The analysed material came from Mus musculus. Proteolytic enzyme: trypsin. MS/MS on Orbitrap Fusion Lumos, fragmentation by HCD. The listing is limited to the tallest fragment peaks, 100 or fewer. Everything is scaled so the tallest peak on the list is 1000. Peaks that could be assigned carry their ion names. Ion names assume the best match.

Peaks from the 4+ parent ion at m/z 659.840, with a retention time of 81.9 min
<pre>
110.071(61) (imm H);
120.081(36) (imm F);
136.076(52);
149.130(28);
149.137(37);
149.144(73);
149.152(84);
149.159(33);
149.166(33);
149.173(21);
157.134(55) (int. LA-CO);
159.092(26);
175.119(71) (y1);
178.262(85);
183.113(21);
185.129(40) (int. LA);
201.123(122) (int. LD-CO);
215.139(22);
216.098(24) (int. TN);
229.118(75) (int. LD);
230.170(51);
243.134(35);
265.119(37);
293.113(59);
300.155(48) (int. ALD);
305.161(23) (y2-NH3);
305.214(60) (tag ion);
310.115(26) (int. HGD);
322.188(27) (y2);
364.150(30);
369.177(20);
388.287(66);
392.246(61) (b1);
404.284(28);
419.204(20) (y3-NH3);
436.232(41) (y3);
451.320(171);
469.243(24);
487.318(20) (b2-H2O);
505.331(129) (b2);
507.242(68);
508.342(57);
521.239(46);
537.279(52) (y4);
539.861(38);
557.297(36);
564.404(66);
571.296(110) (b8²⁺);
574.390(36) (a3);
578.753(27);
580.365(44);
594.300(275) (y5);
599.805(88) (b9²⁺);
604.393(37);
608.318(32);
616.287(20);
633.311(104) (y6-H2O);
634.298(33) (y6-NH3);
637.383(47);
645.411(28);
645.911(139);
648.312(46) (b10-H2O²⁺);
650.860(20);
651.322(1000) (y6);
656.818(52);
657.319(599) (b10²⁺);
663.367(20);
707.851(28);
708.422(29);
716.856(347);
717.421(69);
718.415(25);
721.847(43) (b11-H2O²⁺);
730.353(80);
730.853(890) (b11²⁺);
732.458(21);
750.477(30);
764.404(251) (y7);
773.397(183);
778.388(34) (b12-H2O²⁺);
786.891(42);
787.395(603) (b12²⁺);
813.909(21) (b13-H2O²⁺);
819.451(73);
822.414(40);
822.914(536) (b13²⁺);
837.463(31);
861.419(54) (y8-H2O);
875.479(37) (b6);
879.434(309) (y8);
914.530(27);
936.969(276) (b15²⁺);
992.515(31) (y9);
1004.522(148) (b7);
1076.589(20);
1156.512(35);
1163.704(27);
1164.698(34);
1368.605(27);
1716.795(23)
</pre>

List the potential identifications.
{"(tmtpro)-SIPDGTEHGDFLALDLGGTNFR": 0.99}